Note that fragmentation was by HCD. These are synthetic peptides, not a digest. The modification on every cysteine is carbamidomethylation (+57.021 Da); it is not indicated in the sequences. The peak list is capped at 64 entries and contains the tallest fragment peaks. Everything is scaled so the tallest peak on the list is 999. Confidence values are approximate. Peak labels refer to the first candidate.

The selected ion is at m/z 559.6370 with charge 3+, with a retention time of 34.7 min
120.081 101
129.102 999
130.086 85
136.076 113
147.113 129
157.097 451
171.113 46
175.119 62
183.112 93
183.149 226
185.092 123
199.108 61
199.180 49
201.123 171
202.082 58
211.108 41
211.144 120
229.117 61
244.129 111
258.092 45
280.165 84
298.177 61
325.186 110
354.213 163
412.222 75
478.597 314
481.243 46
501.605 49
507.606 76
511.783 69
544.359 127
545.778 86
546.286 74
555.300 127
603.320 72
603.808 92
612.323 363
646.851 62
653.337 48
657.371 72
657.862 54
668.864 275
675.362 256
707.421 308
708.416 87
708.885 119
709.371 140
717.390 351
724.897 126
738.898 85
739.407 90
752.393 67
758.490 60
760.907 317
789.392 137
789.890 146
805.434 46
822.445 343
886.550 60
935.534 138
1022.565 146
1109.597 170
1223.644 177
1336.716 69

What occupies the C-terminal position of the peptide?
The residue is lysine (K).

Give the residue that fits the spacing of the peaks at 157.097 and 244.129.
The gap is 87.032, which matches serine (S), residue mass 87.032.

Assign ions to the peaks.
129.102 = a2 | 157.097 = b2 | 612.323 = y11++ | 717.390 = y13++ | 822.445 = y7 | 760.907 = y14++ | 478.597 = y13+++ | 707.421 = y6 | 668.864 = y12++ | 183.149 = internal PL-CO | 1223.644 = y11 | 201.123 = y2-NH3 | 1109.597 = y10 | 354.213 = y6++ | 1022.565 = y9 | 935.534 = y8 | 147.113 = y1 | 555.300 = y10++ | 544.359 = y5 | 185.092 = internal SP | 211.144 = internal PL | 708.885 = y13-NH3++ | 136.076 = immonium Y | 244.129 = b3 | 325.186 = internal PLN | 603.808 = y11-NH3++ | 130.086 = y1-NH3 | 280.165 = internal SPL-H2O | 507.606 = y14+++ | 412.222 = internal SPLN | 603.320 = y11-H2O++ | 511.783 = y9++ | 1336.716 = y12 | 752.393 = y14-NH3++ | 229.117 = internal ID | 298.177 = internal SPL | 202.082 = internal NS

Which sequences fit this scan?
GVSPLNSSIDYGRLAK
Assignment confidence: 99%
Could also be: nothing close